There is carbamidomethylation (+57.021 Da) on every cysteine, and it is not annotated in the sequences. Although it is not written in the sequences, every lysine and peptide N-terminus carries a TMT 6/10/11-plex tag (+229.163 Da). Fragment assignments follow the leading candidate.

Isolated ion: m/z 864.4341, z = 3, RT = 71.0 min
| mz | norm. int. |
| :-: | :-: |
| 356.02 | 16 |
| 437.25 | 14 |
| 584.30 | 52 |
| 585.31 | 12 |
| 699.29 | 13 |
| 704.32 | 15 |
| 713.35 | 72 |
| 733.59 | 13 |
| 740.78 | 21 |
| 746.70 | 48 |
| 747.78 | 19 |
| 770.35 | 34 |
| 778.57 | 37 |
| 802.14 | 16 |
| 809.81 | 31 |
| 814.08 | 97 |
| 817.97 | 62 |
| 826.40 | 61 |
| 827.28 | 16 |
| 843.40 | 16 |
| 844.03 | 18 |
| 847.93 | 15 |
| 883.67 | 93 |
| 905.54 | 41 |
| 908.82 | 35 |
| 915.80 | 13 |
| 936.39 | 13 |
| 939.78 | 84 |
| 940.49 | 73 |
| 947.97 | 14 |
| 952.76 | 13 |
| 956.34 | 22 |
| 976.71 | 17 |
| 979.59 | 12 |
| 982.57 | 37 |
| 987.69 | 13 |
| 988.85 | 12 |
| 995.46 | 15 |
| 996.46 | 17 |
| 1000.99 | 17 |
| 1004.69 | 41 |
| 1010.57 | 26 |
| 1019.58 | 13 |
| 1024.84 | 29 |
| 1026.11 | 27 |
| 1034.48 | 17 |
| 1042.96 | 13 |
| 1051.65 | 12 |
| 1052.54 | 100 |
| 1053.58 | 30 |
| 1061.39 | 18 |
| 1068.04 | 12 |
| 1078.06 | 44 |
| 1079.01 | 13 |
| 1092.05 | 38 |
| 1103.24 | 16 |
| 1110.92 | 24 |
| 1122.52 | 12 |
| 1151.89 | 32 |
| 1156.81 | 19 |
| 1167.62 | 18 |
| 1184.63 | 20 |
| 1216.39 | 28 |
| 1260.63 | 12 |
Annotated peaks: 437.25 -> y3 +FDR, 584.30 -> y4 +F, 713.35 -> y5 +E, 826.40 -> y6 +I, 1010.57 -> y8 +AL, 1184.63 -> y10 +SS, 770.35 -> y13++ +PEE, 844.03 -> y14++ +F, 905.54 -> b6, 1052.54 -> b7 +F, 704.32 -> b10++ +PEE, 883.67 -> b14++, 1004.69 -> b16++ +IE, 1078.06 -> b17++ +F, 1151.89 -> b18++ +F, 1167.62 -> y10-NH3, 1034.48 -> b7-H2O, 1260.63 -> b9-H2O, 817.97 -> b13-H2O++, 585.31 -> y4 M+1, 827.28 -> y6 M+1, 1053.58 -> b7 M+1
What it could be:
  VANVEYFPEESSALIEFFDR - 90%
Modified residues: only the fixed ones
Molecular formula: C117[13C]4H176N25[15N]O37
Theoretical neutral mass: 2590.2794 Da
Share of listed intensity explained: 45%
Bond coverage: 9 of 19
Protein's organism: Homo sapiens
Observed mass: 2590.280 Da

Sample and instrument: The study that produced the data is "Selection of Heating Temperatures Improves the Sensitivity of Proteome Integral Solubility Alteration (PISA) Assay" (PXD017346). Organism(s): Homo sapiens. Sample conditions: material: cell line lysate. For digestion, trypsin was used. Mass spectrometer: Orbitrap Fusion. Fragmentation method: CID. Fragment masses are of low resolution, good to about 0.5 m/z.